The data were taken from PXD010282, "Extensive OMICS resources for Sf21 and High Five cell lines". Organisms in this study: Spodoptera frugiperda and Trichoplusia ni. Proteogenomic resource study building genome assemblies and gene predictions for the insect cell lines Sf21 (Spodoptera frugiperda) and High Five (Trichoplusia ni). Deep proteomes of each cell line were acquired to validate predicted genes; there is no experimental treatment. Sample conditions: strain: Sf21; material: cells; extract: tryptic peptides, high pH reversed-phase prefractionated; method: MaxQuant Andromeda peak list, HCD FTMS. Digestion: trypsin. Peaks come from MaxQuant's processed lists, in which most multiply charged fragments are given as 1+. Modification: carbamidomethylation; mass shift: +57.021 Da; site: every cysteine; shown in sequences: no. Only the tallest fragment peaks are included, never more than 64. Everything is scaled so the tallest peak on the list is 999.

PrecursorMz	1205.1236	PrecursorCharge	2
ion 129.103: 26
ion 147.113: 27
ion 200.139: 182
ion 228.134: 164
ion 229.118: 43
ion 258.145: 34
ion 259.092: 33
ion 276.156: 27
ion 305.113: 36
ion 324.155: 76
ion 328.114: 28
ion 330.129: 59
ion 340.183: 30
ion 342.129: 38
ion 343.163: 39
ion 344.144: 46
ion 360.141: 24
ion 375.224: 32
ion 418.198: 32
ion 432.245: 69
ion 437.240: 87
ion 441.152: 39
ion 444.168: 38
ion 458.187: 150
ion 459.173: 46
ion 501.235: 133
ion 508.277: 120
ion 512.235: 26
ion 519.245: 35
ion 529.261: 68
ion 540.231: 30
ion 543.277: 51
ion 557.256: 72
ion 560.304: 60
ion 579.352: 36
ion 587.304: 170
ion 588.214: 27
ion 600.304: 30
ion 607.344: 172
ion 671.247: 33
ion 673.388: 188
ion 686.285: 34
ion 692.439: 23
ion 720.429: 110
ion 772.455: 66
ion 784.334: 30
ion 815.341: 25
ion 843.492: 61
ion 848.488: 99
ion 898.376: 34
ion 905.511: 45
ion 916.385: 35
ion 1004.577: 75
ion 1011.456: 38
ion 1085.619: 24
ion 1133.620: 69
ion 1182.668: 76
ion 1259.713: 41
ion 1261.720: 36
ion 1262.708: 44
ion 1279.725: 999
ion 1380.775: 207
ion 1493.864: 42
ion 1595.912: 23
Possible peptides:
1. NIDDVEETLTPPELAVLQGVEK: secure
Modified residues: none
Elemental formula: C105H173N25O39
Error: +0.2 ppm
Cleavages seen: 18 of 21
Neutral mass: 2408.233 Da
Residues the ladder does not order: N1-I2, E13-L14
Annotated peaks: 129.10 y1-H2O | 147.11 y1 | 200.14 a2 | 228.13 b2 | 229.12 int ID | 258.15 y2-H2O | 259.09 int EE | 276.16 y2 | 324.16 int PPE | 330.13 int DDV | 342.13 int EET-H2O | 343.16 b3 | 344.14 int IDD | 360.14 int EET | 375.22 y3 | 432.25 y4 | 437.24 int PPEL | 458.19 b4 | 459.17 int DDVE | 508.28 int PPELA | 529.26 a5 | 540.23 b5-NH3 | 543.28 y5-NH3 | 557.26 b5 | 560.30 y5 | 607.34 int PPELAV | 673.39 y6 | 772.46 y7 | 815.34 b7 | 843.49 y8 | 898.38 b8-H2O | 916.39 b8 | 1011.46 b9-H2O | 1085.62 y10 | 1182.67 y11 | 1261.72 y12-H2O | 1262.71 y12-NH3 | 1279.73 y12 | 1380.78 y13 | 1493.86 y14